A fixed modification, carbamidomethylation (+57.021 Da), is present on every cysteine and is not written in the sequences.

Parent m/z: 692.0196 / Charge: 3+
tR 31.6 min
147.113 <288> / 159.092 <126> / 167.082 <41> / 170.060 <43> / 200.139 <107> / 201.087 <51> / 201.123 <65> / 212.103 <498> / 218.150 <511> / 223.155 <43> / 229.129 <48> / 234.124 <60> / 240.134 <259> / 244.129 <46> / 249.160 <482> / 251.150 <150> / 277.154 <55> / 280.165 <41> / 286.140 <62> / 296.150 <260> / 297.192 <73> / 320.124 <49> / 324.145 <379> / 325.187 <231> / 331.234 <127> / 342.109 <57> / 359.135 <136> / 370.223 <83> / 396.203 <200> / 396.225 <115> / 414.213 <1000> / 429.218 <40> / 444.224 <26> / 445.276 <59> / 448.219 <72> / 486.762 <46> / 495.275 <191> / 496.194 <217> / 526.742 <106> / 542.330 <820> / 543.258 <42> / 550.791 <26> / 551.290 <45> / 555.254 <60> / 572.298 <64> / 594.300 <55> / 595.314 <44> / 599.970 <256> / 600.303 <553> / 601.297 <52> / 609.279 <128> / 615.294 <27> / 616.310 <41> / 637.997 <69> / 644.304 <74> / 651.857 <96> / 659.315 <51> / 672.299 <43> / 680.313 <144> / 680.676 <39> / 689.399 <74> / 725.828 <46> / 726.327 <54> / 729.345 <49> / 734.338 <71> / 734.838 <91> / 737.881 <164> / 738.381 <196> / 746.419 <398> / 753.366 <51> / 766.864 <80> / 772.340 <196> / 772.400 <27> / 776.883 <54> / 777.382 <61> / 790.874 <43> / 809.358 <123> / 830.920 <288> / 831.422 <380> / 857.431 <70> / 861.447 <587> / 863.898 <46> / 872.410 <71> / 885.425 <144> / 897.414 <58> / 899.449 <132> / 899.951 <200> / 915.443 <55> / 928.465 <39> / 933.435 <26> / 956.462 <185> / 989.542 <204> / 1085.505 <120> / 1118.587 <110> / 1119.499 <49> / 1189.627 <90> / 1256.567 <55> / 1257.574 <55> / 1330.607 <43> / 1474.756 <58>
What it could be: {"YLHWGDLAEKDGFPNIAK": "99%"}
Theoretical neutral mass: 2073.0320 Da
Mass error: +2.4 ppm
Protein: Rubrerythrin (Cthe_1771, A3DGB3)
Residues: 26-43
Species: Acetivibrio thermocellus
Precursor neutral mass: 2073.037 Da
Stretches of unproven order: Y1-L2, G5-D6
Peak annotations:
  147.11 y1 +K
  218.15 y2 +A
  331.23 y3 +I
  445.28 y4 +N
  542.33 y5 +P
  689.40 y6 +F
  746.42 y7 +G
  861.45 y8 +D
  989.54 y9 +K
  495.28 y9^2
  1118.59 y10 +E
  1189.63 y11 +A
  595.31 y11^2
  651.86 y12^2 +L
  1474.76 y14 +GD
  737.88 y14^2
  830.92 y15^2 +W
  899.45 y16^2 +H
  599.97 y16^3
  277.15 b2 +YL
  414.21 b3 +H
  772.34 b6 +WGD
  885.43 b7 +L
  956.46 b8 +A
  1085.51 b9 +E
  543.26 b9^2
  766.86 b13^2
  872.41 b15^2 +PN
  200.14 y2-18
  201.12 y2-17
  486.76 y9-17^2
  550.79 y10-18^2
  396.20 b3-18
  863.90 b15-17^2
  249.16 a2
  857.43 a7
  928.47 a8
  201.09 int. AE
  212.10 int. PN
  223.16 int. LH-28
  244.13 int. KD
  251.15 int. LH
  286.14 int. GDL
  296.15 int. HW-28
  320.12 int. DGF
  324.15 int. HW
  325.19 int. PNI
  359.14 int. WGD
  396.23 int. PNIA
  448.22 int. KDGF
  496.19 int. HWGD
  159.09 imm(W)
  738.38 y14^2 iso1
  831.42 y15^2 iso1
  899.95 y16^2 iso1

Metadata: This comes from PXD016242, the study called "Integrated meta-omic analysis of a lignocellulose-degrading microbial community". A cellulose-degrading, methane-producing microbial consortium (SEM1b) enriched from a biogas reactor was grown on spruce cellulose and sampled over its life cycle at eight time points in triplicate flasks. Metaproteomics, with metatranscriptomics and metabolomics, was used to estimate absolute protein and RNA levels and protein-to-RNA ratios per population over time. Recorded for this sample: organism: SEM1b microbial consortium (Ruminiclostridium thermocellum, Coprothermobacter proteolyticus, Methanothermobacter thermautotrophicus and others); material: cells from culture; medium: spruce cellulose medium; time: 13 h. Proteins were proteolysed with trypsin. MS/MS on Q Exactive, fragmentation by HCD.